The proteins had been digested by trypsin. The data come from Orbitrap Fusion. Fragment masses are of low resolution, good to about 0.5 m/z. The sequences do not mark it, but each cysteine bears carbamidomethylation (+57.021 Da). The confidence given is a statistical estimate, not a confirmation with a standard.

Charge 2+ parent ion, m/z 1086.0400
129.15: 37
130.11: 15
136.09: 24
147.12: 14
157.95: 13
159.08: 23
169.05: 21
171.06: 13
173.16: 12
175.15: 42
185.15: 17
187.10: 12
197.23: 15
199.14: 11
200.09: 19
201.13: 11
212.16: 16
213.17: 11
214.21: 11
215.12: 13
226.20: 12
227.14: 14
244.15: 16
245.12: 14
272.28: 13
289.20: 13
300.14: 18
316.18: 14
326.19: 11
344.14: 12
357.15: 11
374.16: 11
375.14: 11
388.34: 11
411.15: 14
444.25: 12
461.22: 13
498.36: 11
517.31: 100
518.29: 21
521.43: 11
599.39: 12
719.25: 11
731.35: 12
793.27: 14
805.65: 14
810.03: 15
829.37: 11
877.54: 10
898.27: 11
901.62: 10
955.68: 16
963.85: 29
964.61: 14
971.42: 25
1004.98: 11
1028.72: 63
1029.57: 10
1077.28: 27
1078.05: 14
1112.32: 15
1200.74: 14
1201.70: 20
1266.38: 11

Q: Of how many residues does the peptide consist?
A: It has 19 residues.

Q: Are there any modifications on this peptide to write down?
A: None to report.

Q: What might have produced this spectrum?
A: DEAAAERLDILNEVDGVWR - 0.99

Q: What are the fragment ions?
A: 175.15 -> y1 +R, 517.31 -> y4 +GVW, 731.35 -> y6 +VD, 1200.74 -> y10, 1028.72 -> y18^2, 316.18 -> b3 +DEA, 971.42 -> b9, 344.14 -> y2-NH3, 227.14 -> b2-H2O, 1077.28 -> parent-H2O^2, 159.08 -> W immonium, 518.29 -> y4 M+1